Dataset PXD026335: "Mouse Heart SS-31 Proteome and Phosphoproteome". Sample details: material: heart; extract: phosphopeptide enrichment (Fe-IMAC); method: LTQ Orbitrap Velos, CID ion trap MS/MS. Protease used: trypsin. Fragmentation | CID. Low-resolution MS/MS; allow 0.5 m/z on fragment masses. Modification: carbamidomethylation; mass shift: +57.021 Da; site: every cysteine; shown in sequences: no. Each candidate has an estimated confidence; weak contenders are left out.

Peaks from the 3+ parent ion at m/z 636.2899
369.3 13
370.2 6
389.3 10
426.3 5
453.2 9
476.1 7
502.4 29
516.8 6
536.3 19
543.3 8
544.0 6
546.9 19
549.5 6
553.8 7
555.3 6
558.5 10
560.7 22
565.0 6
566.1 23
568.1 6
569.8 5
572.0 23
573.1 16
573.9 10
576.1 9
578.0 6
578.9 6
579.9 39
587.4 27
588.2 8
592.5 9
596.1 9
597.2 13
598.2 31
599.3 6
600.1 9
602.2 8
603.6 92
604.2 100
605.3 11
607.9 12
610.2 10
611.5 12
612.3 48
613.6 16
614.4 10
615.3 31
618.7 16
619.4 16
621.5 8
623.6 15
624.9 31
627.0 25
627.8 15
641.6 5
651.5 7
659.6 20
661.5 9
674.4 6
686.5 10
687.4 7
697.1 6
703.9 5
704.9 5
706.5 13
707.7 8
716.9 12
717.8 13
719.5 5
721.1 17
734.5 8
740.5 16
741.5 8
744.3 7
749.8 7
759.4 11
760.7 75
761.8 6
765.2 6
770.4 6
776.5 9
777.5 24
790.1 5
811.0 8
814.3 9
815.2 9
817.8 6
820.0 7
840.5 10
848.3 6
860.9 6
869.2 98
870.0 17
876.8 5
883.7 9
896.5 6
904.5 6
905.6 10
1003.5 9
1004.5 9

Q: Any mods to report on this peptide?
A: Yes. Modification list: phosphorylation on S14.

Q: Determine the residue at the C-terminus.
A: That is arginine (R).

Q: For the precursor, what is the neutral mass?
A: Neutral mass: 1905.848 Da; formula: (m/z − 1.00728) × 3.

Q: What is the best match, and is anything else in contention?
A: GLGCSDWKPEAGLS(ph)PPR (99%)

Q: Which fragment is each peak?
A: y3 at 369.3 | y4 at 536.3 | y6 at 706.5 | y7 at 777.5 | y9 at 1003.5 | y9 2+ at 502.4 | y11 2+ at 659.6 | y12 2+ at 716.9 | y13 2+ at 760.7 | y14 2+ at 840.5 | y15 2+ at 869.2 | y15 3+ at 579.9 | b8 at 904.5 | b13 2+ at 686.5 | y15-H3PO4 2+ at 820.0 | b14-H3PO4 2+ at 721.1 | b16-H3PO4 2+ at 817.8 | b10 2+ or y10 2+ at 566.1 | parent-H3PO4 3+ at 603.6 | y6 M+1 at 707.7

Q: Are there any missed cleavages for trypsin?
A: None were missed.

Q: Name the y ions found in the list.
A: y3, y4, y6, y7, y9, y11, y12, y13, y14 and y15.

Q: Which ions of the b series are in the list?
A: b8 and b13.